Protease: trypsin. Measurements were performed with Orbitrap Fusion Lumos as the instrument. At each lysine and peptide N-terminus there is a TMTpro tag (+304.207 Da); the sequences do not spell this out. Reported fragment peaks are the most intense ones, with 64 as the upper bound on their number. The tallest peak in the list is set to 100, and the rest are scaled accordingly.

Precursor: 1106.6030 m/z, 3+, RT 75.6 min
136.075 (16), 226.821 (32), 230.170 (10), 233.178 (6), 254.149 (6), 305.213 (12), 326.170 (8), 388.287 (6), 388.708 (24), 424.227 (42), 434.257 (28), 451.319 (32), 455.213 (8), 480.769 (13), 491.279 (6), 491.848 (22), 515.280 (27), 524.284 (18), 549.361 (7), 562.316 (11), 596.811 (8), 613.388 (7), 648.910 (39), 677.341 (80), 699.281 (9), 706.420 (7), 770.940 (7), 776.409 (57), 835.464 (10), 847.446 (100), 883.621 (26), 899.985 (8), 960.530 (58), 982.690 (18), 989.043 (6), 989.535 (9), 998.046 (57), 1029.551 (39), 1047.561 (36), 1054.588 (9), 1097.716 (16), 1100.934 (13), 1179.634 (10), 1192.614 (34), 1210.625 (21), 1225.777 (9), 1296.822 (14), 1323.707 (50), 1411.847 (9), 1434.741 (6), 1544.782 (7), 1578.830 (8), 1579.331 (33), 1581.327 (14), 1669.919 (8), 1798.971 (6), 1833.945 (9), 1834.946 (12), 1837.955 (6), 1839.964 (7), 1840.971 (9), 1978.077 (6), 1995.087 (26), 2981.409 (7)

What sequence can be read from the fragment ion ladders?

The precursor, m/z 1106.6030 with charge state 3+, has neutral mass 3316.787 Da.

Beginning at water plus a proton (19.018), read the y ions from the C-terminus:
y1 451.319: +432.301 = K(+304.21)
y2 883.621: +432.302 = K(+304.21)
y3 982.690: +99.069 = V
y4 1097.716: +115.026 = D
y5 1225.777: +128.061 = Q
y6 1296.822: +71.045 = A
y7 1411.847: +115.025 = D
y9 1669.919: +258.072 = possibly E + E
y10 1798.971: +129.052 = E
y12 1995.087: +196.116 = possibly P + V (order not shown)
Difference between MH+ and the last y ion: 1322.71 = an unassigned stretch

b ions read from the N-terminal end; the starting point is a proton (1.007):
b1 434.257: +433.250 = E with the terminal +304.21
b2 491.279: +57.022 = G
b3 562.316: +71.037 = A
b4 677.341: +115.025 = D
b5 776.409: +99.068 = V
b6 847.446: +71.037 = A
b7 960.530: +113.084 = L/I
b8 1047.561: +87.031 = S
b9 1210.625: +163.064 = Y
b10 1323.707: +113.082 = L/I

Sequence with mass gaps: EGADVALSYL[196.116 Da]E[258.072 Da]DAQDVKK. Leu and Ile weigh the same, so both are written L.

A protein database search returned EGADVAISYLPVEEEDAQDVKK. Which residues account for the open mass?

- PV: calculated 196.121, observed 196.116
- EE: calculated 258.085, observed 258.072
Total: 3316.786 Da calculated, 3316.787 Da from the precursor.

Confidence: confident
Peak identities: imm. Y = 136.075, intact tag = 305.213, internal PVE = 326.170, b1 = 434.257, y1 = 451.319, internal PVEE = 455.213, b2 = 491.279, y3 2+ = 491.848, y4 2+ = 549.361, b3 = 562.316, y5 2+ = 613.388, y6 2+ = 648.910, b4 = 677.341, internal PVEEED = 699.281, y7 2+ = 706.420, y8 2+ = 770.940, b5 = 776.409, y9 2+ = 835.464, b6 = 847.446, y2 = 883.621, y10 2+ = 899.985, b7 = 960.530, y3 = 982.690, y12-H2O 2+ = 989.043, y12-NH3 2+ = 989.535, y12 2+ = 998.046, b8-H2O = 1029.551, b8 = 1047.561, y13 2+ = 1054.588, y4 = 1097.716, precursor-NH3 3+ = 1100.934, y15 2+ = 1179.634, b9-H2O = 1192.614, b9 = 1210.625, y5 = 1225.777, y6 = 1296.822, b10 = 1323.707, y7 = 1411.847, y9 = 1669.919, y10 = 1798.971, y12 = 1995.087